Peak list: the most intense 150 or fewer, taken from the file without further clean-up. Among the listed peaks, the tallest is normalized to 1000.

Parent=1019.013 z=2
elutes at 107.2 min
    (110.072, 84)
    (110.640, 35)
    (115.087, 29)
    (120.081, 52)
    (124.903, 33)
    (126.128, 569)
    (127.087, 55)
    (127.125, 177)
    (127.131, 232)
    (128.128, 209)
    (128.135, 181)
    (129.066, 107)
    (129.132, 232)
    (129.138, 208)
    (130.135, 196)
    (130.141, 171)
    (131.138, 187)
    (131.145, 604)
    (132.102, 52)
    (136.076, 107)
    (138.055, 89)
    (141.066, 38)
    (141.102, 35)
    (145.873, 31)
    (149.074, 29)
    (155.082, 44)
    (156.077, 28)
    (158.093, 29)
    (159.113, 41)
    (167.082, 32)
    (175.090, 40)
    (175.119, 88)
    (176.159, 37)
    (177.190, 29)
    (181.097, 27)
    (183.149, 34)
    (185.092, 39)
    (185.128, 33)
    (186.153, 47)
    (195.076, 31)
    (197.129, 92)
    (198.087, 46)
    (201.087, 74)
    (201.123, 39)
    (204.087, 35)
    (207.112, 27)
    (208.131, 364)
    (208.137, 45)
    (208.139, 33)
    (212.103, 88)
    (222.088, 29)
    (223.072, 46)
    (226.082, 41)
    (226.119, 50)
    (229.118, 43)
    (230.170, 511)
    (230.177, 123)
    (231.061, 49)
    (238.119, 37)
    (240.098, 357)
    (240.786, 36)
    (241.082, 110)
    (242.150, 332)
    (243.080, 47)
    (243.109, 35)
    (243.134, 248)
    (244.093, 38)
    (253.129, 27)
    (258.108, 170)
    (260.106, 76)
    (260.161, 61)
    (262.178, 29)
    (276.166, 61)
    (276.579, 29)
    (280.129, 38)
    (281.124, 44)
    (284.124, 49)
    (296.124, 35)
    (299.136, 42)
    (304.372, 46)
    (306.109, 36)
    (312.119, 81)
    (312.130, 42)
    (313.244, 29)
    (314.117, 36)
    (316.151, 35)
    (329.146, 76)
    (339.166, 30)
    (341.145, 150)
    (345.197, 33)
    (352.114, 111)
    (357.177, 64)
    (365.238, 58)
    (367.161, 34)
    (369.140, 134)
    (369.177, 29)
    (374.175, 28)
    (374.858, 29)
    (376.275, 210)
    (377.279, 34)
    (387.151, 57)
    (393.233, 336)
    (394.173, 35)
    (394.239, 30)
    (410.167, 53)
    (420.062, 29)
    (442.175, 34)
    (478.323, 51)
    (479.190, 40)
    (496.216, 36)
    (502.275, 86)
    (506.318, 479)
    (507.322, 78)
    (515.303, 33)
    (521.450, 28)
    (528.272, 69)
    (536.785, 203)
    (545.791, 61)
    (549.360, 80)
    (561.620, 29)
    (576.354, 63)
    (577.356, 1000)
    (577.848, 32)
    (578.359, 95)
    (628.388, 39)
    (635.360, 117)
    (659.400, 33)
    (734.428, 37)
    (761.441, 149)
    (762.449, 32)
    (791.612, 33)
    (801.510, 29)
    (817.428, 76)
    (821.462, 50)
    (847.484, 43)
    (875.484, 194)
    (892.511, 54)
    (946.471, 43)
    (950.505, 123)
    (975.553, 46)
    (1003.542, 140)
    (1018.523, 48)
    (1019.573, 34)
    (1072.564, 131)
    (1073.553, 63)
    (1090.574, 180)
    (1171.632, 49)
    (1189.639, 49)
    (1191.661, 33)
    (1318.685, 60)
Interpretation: (tmt)-YLAPSNQSVEQEAMQL, 0.99
PTMs: a TMT 6/10/11-plex tag on the N-terminus
Chemical formula: C85[13C]4H142N21[15N]O30S
Bond coverage: 11 of 15
Protein: GPN-loop GTPase 2 (GPN2, Q9H9Y4)
Species: Homo sapiens
Neutral mass: 2036.011 Da
Fragment ions: 126.128 = reporter ion | 127.125 = reporter ion | 127.131 = reporter ion | 128.128 = reporter ion | 128.135 = reporter ion | 129.132 = reporter ion | 129.138 = reporter ion | 130.135 = reporter ion | 130.141 = reporter ion | 131.138 = reporter ion | 131.145 = reporter ion | 132.102 = y1 | 136.076 = immonium Y | 230.170 = cleaved tag | 242.150 = y2-H2O | 243.134 = y2-NH3 | 260.161 = y2 | 281.124 = internal PSN-H2O | 299.136 = internal PSN | 316.151 = internal SVE | 329.146 = internal QEA | 339.166 = internal VEQ-H2O | 357.177 = internal VEQ | 365.238 = a1 | 369.140 = internal EQE-H2O | 374.175 = y3-NH3 | 387.151 = internal EQE | 393.233 = b1 | 394.239 = b1+i | 478.323 = a2 | 506.318 = b2 | 507.322 = b2+i | 549.360 = a3 | 577.356 = b3 | 578.359 = b3+i | 761.441 = b5 | 762.449 = b5+i | 847.484 = a6 | 875.484 = b6 | 975.553 = a7 | 1003.542 = b7 | 1072.564 = b8-H2O | 1073.553 = b8-NH3 | 1090.574 = b8 | 1171.632 = b9-H2O | 1189.639 = b9 | 1318.685 = b10

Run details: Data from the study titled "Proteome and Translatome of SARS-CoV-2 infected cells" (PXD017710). Organism: Homo sapiens. Sample details: run type: fraction series; material: cells; fraction: 2. Proteolytic enzyme: trypsin. The measurements used Q Exactive HF as the mass spectrometer and HCD for fragmentation.